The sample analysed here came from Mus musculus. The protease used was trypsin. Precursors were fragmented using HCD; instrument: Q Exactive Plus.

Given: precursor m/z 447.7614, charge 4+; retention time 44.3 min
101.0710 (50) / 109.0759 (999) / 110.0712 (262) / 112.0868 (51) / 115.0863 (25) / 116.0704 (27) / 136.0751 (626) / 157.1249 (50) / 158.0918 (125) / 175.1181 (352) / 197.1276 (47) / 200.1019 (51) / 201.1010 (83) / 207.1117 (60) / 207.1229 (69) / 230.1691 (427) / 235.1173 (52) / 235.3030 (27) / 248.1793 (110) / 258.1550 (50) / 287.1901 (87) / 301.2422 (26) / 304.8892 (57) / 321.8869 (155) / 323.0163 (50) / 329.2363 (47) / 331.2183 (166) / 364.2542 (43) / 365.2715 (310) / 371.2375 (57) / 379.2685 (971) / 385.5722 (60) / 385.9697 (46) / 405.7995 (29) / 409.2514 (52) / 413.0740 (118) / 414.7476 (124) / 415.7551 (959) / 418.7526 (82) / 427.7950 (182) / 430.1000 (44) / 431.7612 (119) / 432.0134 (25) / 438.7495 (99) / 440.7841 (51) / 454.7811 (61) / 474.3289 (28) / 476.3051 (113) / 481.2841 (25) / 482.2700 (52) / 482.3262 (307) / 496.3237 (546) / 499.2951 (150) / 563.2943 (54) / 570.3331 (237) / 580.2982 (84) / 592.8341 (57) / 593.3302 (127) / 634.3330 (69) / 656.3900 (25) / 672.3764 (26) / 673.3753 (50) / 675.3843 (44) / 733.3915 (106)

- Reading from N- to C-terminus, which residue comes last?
  It is arginine (R).

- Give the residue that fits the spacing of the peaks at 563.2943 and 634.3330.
  The difference is 71.0387, which corresponds to alanine (A), residue mass 71.0371.

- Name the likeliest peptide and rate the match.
  [TMT6plex]-GLK[TMT6plex]PHYAQLM[Oxidation]R (95%)

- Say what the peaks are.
  379.27 [b3²⁺]; 136.08 [imm Y]; 496.32 [b5²⁺]; 230.17 [tag ion]; 175.12 [y1]; 110.07 [imm H]; 570.33 [y5-CH4SO]; 427.80 [b4²⁺]; 331.22 [b5³⁺]; 499.30 [y4-CH4SO]; 158.09 [y1-NH3]; 431.76 [precursor-CH4SO⁴⁺]; 733.39 [y6-CH4SO]; 287.19 [b1]; 634.33 [y5]; 385.57 [b6³⁺]; 371.24 [y3-CH4SO]; 563.29 [y4]; 409.25 [b7³⁺]; 112.09 [imm R-NH3]; 101.07 [imm Q]; 258.16 [y2-CH4SO]; 432.01 [precursor-CH4SO⁴⁺ iso1]

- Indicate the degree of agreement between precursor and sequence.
  Taking 447.7643 as the calculated m/z, the error equals -6.5 ppm.

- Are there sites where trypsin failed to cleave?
  Zero missed sites.

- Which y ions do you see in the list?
  y1, y4 and y5.